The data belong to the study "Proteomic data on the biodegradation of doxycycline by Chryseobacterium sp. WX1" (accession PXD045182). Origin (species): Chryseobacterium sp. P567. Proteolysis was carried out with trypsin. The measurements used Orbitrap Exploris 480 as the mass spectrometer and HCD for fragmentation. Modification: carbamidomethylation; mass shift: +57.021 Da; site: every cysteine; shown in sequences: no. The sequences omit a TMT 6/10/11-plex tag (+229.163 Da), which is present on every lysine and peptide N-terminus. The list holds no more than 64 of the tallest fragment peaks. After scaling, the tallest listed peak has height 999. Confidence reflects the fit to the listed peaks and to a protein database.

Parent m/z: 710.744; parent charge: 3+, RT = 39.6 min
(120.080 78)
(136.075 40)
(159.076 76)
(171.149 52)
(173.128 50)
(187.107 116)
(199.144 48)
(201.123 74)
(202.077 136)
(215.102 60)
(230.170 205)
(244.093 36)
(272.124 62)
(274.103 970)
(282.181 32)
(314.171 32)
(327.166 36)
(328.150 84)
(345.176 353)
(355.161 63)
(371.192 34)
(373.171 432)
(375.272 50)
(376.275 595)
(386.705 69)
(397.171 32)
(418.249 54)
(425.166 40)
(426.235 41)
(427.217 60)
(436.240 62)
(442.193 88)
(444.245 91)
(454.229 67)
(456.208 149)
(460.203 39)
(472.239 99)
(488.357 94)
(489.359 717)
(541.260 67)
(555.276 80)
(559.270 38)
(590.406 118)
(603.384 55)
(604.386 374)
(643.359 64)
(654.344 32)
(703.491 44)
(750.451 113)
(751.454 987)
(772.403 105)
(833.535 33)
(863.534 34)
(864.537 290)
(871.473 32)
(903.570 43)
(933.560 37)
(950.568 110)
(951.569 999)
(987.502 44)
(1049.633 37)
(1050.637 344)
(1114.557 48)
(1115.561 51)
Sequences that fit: {"STPQEVDQIAEITLK": 0.90}
Chemical formula: C88[13C]8H162N20[15N]2O31
Monoisotopic mass: 2129.1985 Da
Intensity explained: 22%
Protein match: SDR family NAD(P)-dependent oxidoreductase (EU348_06880, A0A411DKQ0)
Neutral mass: 2129.210 Da
Assigned peaks: tag ion 230.170, y1 376.275, b2 418.249, y2 489.359, y3 590.406, b4 643.359, y4 703.491, b5 772.403, b6 871.473, y6 903.570, b8 1114.557, b8 M+1 1115.561